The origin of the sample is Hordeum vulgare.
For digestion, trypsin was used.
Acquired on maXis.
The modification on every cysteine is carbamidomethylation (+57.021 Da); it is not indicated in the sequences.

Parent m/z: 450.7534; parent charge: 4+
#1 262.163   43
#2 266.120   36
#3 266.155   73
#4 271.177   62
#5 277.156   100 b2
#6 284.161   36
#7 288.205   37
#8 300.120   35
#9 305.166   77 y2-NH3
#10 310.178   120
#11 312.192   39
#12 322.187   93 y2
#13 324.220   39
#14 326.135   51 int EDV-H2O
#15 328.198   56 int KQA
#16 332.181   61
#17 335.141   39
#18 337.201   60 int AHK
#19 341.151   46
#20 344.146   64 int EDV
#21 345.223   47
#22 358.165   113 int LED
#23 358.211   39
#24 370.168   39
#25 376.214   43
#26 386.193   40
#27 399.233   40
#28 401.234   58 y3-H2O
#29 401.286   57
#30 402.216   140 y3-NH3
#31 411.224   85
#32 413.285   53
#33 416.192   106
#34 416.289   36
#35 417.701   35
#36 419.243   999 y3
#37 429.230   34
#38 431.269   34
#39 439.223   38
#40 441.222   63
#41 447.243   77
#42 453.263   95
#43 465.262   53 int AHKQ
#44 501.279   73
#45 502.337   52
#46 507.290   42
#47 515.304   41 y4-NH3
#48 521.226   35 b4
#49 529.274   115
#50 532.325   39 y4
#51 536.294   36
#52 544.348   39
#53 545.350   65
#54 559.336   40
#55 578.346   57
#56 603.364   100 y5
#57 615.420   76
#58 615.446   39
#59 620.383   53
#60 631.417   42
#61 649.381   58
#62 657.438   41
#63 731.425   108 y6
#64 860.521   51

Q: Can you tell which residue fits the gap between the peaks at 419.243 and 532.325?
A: Peak-to-peak difference 113.082; matches leucine or isoleucine (L/I), residue mass 113.084.

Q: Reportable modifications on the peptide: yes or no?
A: The answer is no.

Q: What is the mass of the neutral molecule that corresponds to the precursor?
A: M = (m/z − 1.00728) × 4 = 1798.984 Da.

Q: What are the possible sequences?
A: YLEDVLAHKQAIPFR - very strong